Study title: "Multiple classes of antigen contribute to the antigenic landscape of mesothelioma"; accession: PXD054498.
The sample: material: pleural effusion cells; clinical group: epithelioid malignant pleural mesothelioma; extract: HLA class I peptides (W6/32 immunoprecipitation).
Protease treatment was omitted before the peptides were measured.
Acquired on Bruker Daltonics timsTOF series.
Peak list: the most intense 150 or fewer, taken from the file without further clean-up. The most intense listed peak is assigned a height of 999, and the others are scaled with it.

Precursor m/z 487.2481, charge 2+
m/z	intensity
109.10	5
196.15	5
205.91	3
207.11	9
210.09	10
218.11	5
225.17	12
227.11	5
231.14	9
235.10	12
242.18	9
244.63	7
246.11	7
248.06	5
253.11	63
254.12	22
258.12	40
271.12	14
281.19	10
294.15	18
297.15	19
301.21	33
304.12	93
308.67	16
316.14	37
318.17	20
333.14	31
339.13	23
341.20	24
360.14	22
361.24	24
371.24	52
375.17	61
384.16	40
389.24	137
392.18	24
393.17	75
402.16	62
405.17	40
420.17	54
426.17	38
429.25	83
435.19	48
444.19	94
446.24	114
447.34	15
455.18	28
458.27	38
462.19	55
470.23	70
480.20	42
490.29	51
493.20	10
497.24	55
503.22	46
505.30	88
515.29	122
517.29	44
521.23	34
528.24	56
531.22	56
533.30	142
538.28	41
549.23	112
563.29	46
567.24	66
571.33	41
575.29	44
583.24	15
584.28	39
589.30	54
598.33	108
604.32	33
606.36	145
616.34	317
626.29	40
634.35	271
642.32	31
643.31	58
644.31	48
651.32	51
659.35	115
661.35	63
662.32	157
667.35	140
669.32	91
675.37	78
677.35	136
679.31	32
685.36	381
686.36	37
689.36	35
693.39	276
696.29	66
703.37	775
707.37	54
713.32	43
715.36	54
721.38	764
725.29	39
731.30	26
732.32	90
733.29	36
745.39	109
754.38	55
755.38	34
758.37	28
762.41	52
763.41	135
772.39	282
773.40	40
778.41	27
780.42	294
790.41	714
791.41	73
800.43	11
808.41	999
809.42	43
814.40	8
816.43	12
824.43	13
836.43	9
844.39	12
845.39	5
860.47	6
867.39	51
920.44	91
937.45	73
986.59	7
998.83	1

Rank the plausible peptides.
KLFGSTSSF [0.99]

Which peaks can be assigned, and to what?
  235.10 y2-H2O
  242.18 b2
  246.11 int GST
  253.11 y2
  254.12 y2 iso1
  308.67 b6-H2O²⁺
  333.14 int GSTS
  371.24 b3-H2O
  389.24 b3
  393.17 int FGST
  429.25 b4-NH3
  515.29 b5-H2O
  528.24 y5
  533.30 b5
  567.24 y6-H2O
  606.36 a6
  616.34 b6-H2O
  634.35 b6
  693.39 a7
  703.37 b7-H2O
  721.38 b7
  732.32 y7
  780.42 a8
  790.41 b8-H2O
  791.41 b8-H2O iso1
  808.41 b8
  809.42 b8 iso1

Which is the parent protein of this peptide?
Complement decay-accelerating factor (CD55, P08174), residues 195 to 203.

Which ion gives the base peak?
At m/z 808.41 the ion is b8, which denotes the first 8 residues (KLFGSTSS), charge 1+.

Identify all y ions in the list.
y2, y5 and y7.